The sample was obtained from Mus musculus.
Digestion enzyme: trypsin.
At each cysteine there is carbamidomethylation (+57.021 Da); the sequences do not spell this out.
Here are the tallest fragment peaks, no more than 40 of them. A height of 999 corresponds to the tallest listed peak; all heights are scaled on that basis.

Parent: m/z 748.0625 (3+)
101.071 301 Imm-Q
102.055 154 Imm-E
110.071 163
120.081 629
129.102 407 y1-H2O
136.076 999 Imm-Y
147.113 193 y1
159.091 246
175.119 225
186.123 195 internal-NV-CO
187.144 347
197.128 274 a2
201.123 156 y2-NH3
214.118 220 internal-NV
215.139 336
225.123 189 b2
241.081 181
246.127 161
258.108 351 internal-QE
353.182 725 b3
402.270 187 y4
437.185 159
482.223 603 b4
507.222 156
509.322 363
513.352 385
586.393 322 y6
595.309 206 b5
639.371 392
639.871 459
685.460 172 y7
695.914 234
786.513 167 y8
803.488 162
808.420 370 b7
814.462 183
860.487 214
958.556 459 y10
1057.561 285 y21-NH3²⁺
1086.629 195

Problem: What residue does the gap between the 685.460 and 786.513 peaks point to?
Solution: Gap: 101.053 | Match: threonine (T) | Residue mass: 101.048

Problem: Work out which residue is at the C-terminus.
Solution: Lysine (K).

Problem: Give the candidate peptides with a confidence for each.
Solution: [Gln->pyro-Glu]-QLQELNVAYNGAGDTVALALAK
Certainty: confident, 99%
Alternatives: none

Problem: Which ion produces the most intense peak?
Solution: Ion Imm-Y is the peak at m/z 136.076: the immonium ion of tyrosine.

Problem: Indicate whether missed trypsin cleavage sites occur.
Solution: It has none.

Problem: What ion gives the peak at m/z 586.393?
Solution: At m/z 586.393 the ion is y6, which denotes the last 6 residues (ALALAK), charge 1+.

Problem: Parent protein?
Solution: NLR family member X1 (Nlrx1, Q3TL44), residues 836 to 857.